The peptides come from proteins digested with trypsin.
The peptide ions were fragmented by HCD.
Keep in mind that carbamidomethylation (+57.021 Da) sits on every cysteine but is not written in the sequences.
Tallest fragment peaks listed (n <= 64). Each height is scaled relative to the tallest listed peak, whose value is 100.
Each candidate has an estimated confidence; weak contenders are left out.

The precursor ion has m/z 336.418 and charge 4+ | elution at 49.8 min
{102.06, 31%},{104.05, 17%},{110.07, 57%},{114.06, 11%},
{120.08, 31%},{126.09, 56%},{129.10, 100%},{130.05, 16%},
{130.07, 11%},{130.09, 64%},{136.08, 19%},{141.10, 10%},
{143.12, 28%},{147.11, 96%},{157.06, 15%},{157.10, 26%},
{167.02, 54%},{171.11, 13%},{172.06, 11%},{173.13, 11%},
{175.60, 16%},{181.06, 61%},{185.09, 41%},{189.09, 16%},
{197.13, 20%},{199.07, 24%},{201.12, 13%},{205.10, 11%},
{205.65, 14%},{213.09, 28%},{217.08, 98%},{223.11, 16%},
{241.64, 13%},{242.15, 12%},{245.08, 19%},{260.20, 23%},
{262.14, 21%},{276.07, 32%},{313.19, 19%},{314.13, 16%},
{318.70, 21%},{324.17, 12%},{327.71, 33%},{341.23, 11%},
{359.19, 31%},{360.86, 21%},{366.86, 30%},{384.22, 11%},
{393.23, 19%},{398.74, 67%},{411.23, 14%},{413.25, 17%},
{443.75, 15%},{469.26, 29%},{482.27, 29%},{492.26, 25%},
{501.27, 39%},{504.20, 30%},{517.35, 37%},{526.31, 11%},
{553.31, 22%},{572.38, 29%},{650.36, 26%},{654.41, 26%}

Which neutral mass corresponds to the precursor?
With 1.00728 as the proton mass, (m/z − 1.00728) × 4 = 1341.643 Da.

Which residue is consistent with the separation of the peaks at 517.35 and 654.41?
The residue mass of histidine (H) is 137.06, which matches the gap of 137.06.

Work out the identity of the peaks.
102.06 [imm. E] | 104.05 [imm. M] | 110.07 [imm. H] | 129.10 [y1-H2O] | 130.09 [y1-NH3] | 147.11 [y1] | 217.08 [a2] | 245.08 [b2] | 260.20 [y2] | 314.13 [a3] | 318.70 [y5-H2O 2+] | 327.71 [y5 2+] | 366.86 [y9 3+] | 384.22 [y6-H2O 2+] | 393.23 [y6 2+] | 443.75 [y7 2+] | 492.26 [y8-H2O 2+] | 501.27 [y8 2+] | 517.35 [y4] | 654.41 [y5]

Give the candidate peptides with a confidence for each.
DEPDTMHTRLK [99%]

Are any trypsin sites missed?
Count: 1. Location: after R9.

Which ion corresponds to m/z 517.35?
The ion observed at m/z 517.35 is y4. It represents the last 4 residues (TRLK), charge 1+.

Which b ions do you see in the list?
b2.

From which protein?
Desmocollin-2 (DSC2, Q02487), residues 271 to 281 (not unique: other genes encoding it, 1).